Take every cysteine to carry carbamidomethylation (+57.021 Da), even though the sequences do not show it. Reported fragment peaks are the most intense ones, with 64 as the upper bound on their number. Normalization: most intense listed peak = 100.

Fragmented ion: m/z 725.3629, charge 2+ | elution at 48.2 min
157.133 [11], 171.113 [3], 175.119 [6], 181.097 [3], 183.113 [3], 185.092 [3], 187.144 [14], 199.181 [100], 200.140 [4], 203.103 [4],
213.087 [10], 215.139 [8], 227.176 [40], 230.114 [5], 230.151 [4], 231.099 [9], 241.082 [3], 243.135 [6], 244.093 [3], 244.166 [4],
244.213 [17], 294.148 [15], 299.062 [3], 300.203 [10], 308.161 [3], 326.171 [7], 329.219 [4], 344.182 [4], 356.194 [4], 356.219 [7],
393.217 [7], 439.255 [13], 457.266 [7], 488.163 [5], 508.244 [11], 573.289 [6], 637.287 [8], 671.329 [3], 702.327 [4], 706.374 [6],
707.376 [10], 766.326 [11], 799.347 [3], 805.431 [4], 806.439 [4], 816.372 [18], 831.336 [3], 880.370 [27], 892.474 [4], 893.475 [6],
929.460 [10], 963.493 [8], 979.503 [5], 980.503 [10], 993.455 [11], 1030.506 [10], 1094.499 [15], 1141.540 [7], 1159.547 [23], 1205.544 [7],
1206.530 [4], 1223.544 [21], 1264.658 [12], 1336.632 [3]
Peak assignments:
294.148: y_2 +M[+15.9949]K
393.217: y_3 +V
508.244: y_4 +D
637.287: y_5 +E
766.326: y_6 +E
880.370: y_7 +N
993.455: y_8 +I
1094.499: y_9 +T
1223.544: y_10 +E
1336.632: y_11 +I
227.176: b_2 +LI
356.219: b_3 +E
457.266: b_4 +T
230.151: y_2-CH4SO
329.219: y_3-CH4SO
573.289: y_5-CH4SO
702.327: y_6-CH4SO
816.372: y_7-CH4SO
929.460: y_8-CH4SO
1030.506: y_9-CH4SO
1159.547: y_10-CH4SO
1205.544: y_10-H2O
1206.530: y_10-NH3
439.255: b_4-H2O
199.181: a_2
187.144: int. TI-CO
203.103: int. ET-CO
213.087: int. ET-H2O
215.139: int. TI
231.099: int. ET
243.135: int. IE
244.093: int. NE
326.171: int. IET-H2O
344.182: int. IET
488.163: int. NEED
Rank 1: LIETINEEDVM[+15.9949]K (firm)
Modifications: oxidation on M11
Elemental formula: C61H104N14O24S
Calculated monoisotopic mass: 1448.7069 Da
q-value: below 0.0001
Species: Entamoeba histolytica
Neutral mass: 1448.711 Da

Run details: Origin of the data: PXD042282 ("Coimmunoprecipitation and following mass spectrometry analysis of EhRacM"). The material is from Entamoeba histolytica HM-1:IMSS. DSP crosslinking, anti-HA agarose immunoprecipitation, HA-peptide elution; SP3 cleanup, reduction/alkylation, on-bead trypsin digestion; nanoLC C18 reverse-phase, Orbitrap Fusion Lumos DDA with HCD; Mascot/Scaffold search. Sample conditions: strain: HM-1:IMSS; material: trophozoites; genotype: HA-EhRacM overexpression; treatment: DSP crosslinking; medium: BIS medium; extract: anti-HA co-immunoprecipitation eluate. The proteins were cleaved with trypsin. The instrument was Orbitrap Fusion Lumos.